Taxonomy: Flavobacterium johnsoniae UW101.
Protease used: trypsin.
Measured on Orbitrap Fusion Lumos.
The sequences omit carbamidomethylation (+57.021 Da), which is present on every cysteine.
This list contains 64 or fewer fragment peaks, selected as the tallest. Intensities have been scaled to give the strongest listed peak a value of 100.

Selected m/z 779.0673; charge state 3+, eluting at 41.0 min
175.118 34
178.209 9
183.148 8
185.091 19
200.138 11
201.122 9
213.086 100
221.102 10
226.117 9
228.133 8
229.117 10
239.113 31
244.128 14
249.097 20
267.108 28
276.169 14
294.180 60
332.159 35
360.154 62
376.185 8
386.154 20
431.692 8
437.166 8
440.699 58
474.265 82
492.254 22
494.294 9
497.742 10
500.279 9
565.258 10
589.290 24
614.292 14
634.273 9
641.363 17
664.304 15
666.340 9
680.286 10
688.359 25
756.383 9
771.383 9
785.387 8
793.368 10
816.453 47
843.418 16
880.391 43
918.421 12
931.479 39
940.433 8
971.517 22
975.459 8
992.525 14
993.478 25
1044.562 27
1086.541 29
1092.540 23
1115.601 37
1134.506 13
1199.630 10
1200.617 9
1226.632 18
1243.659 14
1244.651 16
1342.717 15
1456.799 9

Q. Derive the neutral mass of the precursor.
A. Using (m/z − 1.00728) × 3, the mass is 2334.180 Da.

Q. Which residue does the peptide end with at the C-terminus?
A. Residue: arginine (R).

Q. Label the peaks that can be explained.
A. y1 +R (175.118), y4 +GIE (474.265), y5 +D (589.290), y6 +V (688.359), y7 +K (816.453), y8 +D (931.479), y9 +L (1044.562), y10 +A (1115.601), y11 +Q (1243.659), y12 +V (1342.717), b2 +HE (267.108), b7 (880.391), b7++ (440.699), b8 +L (993.478), b9 +V (1092.540), y11-NH3 (1226.632), b2-H2O (249.097), b3-H2O (386.154), b5-H2O (634.273), b7-H2O++ (431.692), b8-H2O (975.459), a2 (239.113), internal-VQ-CO (200.138), internal-LD-CO (201.122), internal-VQ (228.133), internal-LD (229.117), internal-DK (244.128), internal-FLD (376.185)

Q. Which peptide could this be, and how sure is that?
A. HEHTFLDLVQALDKVDGIER (0.99)

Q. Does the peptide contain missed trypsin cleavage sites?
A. 1 left uncut: after K14.

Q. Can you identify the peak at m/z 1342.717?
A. m/z 1342.717 = y12; the last 12 residues (VQALDKVDGIER), charge 1+.

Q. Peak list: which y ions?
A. y1, y4, y5, y6, y7, y8, y9, y10, y11 and y12.